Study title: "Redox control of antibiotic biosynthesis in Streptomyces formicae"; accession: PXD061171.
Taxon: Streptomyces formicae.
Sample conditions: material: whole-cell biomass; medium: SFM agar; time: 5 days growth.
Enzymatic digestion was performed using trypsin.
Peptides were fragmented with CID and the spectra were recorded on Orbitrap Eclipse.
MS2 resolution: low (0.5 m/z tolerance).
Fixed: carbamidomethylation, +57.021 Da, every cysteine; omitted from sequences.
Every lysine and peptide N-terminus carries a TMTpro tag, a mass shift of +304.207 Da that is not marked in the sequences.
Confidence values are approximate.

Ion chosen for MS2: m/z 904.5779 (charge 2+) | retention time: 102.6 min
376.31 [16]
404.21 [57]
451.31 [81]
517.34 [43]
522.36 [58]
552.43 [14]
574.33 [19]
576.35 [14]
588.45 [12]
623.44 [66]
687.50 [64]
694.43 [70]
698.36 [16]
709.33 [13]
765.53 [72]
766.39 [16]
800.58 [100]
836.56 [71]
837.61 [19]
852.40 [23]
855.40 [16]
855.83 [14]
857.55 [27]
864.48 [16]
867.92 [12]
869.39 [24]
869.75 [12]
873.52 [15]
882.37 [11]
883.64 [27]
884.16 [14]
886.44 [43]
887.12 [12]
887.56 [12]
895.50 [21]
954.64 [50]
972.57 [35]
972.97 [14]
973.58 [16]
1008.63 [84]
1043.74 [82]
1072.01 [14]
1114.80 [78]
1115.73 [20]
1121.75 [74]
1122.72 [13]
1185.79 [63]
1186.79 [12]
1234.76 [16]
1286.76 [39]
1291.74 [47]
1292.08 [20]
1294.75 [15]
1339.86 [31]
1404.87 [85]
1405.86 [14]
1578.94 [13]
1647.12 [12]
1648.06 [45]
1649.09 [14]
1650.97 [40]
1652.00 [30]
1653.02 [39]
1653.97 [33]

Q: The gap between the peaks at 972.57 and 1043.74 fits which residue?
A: Spacing 71.17 -> alanine (A), residue mass 71.04.

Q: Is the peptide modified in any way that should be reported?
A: No reportable modification.

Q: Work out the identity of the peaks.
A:
- y1, 451.31
- y2, 522.36
- y3, 623.44
- y4, 694.43
- y5, 765.53
- y6, 836.56
- y8, 1008.63
- y9, 1121.75
- y10, 1234.76
- y11, 1291.74
- y12, 1404.87
- b1, 404.21
- b2, 517.34
- b3, 574.33
- b4, 687.50
- b5, 800.58
- b7, 972.57
- b8, 1043.74
- b9, 1114.80
- b10, 1185.79
- b11, 1286.76
- y9-18^2, 552.43
- b6-18, 883.64
- b7-18, 954.64
- b12-18, 1339.86
- a1, 376.31
- prec-18^2, 895.50
- y5+i, 766.39
- y6+i, 837.61
- b9+i, 1115.73
- y9+i, 1122.72
- b10+i, 1186.79
- y12+i, 1405.86

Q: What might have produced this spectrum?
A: VLGLLTAAAATAK
Probability correct: 99%

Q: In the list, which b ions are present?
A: b1, b2, b3, b4, b5, b7, b8, b9, b10 and b11.

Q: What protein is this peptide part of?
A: Uncharacterized protein (KY5_4158c, A0A291QCD7), residues 581 to 593.

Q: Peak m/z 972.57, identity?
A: Assignment for m/z 972.57: b7, i.e. the first 7 residues (VLGLLTA), charge 1+.